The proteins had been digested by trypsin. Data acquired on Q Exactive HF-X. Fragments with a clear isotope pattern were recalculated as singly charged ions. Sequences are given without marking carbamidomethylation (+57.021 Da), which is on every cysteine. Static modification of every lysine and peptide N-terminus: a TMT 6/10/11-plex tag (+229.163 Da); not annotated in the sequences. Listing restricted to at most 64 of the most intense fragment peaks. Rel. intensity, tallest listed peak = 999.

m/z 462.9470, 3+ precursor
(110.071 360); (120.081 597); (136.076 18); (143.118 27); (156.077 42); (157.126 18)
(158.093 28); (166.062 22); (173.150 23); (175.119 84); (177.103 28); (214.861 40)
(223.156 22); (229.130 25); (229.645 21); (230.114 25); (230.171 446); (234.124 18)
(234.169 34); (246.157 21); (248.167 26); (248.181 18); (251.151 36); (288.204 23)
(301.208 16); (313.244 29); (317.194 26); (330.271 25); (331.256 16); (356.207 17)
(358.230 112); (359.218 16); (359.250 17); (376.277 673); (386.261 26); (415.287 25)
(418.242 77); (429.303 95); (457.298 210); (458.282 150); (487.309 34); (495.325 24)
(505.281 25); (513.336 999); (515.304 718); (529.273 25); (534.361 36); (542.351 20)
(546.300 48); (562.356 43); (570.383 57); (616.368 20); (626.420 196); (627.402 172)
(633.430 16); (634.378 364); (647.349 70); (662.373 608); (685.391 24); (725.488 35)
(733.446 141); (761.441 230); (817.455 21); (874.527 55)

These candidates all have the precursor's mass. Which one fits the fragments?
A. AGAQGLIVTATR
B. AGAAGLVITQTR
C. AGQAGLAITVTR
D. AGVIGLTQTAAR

The answer is D. Counting the matched b and y ions gives 4 for A, 6 for B, 4 for C and 13 for D.

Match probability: 99%
Labelled peaks: 175.119 y1, 246.157 y2, 317.194 y3, 418.242 y4, 546.300 y5, 647.349 y6, 817.455 y8, 515.304 y10^2+, 301.208 b1, 358.230 b2, 457.298 b3, 570.383 b4, 627.402 b5, 158.093 y1-NH3, 229.130 y2-NH3, 529.273 y5-NH3, 429.303 a3, 230.171 whole tag